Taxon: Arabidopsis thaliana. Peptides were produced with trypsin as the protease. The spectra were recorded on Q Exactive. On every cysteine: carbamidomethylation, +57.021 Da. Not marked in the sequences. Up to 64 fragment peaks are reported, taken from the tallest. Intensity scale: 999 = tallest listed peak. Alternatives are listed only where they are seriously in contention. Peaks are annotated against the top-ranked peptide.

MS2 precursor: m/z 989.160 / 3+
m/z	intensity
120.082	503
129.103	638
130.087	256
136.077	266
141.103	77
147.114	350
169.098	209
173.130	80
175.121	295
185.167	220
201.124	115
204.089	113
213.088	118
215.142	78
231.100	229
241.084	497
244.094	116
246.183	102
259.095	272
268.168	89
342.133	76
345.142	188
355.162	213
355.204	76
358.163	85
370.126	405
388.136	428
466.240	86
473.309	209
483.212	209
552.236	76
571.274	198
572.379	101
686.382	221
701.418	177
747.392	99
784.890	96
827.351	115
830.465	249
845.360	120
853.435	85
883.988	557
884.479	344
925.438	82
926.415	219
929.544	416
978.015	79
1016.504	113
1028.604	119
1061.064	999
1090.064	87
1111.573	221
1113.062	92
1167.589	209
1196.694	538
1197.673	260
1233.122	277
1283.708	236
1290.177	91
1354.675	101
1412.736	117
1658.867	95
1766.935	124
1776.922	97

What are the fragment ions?
* 147.114 = y1 +K
* 246.183 = y2 +V
* 173.130 = y3++ +V
* 473.309 = y5 +GA
* 572.379 = y6 +V
* 701.418 = y7 +E
* 830.465 = y8 +E
* 929.544 = y9 +V
* 1028.604 = y10 +V
* 1196.694 = y12 +PA
* 1283.708 = y13 +S
* 1412.736 = y14 +E
* 1766.935 = y17 +PEK
* 883.988 = y17++
* 1061.064 = y21++
* 1111.573 = y22++ +T
* 1233.122 = y24++ +DQ
* 259.095 = b2 +EE
* 388.136 = b3 +E
* 845.360 = b7
* 129.103 = y1-H2O
* 130.087 = y1-NH3
* 241.084 = b2-H2O
* 370.126 = b3-H2O
* 483.212 = b4-H2O
* 827.351 = b7-H2O
* 231.100 = a2
* 141.103 = internal PA-CO
* 169.098 = internal PA
* 244.094 = internal DQ
* 268.168 = internal PAV
* 345.142 = internal DQT
* 355.162 = internal PAGE
* 358.163 = internal EID
* 571.274 = internal PEKES

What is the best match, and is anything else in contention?
1) EEEIDQTPAGEPEKESPAVVEEVGAVVK (prob. 0.99)

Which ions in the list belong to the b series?
b2, b3 and b7.

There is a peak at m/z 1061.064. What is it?
m/z 1061.064 = y21++; the last 21 residues (PAGEPEKESPAVVEEVGAVVK), charge 2+.

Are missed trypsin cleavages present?
Yes, 1; the enzyme did not cut after K14.

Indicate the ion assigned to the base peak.
You are looking at y21++ at m/z 1061.064, which corresponds to the last 21 residues (PAGEPEKESPAVVEEVGAVVK), charge 2+.